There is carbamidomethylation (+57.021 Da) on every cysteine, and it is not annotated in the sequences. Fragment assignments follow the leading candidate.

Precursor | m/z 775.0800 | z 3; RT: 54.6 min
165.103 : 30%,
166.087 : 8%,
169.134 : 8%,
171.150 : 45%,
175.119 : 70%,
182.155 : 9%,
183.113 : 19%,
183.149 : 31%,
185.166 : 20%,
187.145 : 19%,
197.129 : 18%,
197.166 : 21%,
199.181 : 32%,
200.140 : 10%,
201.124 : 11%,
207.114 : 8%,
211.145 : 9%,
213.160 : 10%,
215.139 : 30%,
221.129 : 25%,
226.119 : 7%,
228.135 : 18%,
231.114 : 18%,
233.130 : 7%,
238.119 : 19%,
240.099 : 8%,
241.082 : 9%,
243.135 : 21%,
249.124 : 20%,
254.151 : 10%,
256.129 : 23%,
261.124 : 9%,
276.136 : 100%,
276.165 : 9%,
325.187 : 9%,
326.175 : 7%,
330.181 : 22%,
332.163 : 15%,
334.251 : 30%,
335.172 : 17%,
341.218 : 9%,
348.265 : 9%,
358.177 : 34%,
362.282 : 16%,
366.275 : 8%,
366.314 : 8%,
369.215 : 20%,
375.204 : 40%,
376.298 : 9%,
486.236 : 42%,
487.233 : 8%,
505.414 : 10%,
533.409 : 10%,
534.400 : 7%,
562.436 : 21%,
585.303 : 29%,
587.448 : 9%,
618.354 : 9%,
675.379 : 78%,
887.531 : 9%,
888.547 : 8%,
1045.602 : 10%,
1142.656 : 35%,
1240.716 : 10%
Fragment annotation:
y6: 675.38
y1: 175.12
b4: 486.24
int VFQ: 375.20
y11: 1142.66
b3: 358.18
b5: 585.30
int PGT: 256.13
a3: 330.18
int PGTL: 369.22
a2: 183.11
int PGT-H2O: 238.12
y10: 1045.60
y8: 887.53
y5: 618.35
y2: 276.17
int QVL: 341.22
Peptide: [-17.0265]-QVFQVLEEQPPGTLVGTIQTR
Match confidence: 99%
Runners-up: nothing close
PTMs: cyclisation to pyroglutamate on the N-terminus
Chemical formula: C104H167N27O33
Intensity explained: 38%
Protein match: Protocadherin Fat 4 (FAT4, Q6V0I7)
Order not shown by the fragments: Q1-F3, L6-P10, G12-T13, L14-V15, T17-Q19

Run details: In terms of species, the sample is from Homo sapiens. Recorded for this sample: material: urinary exosomes. Enzymatic digestion was performed using trypsin. Fragmentation technique: HCD.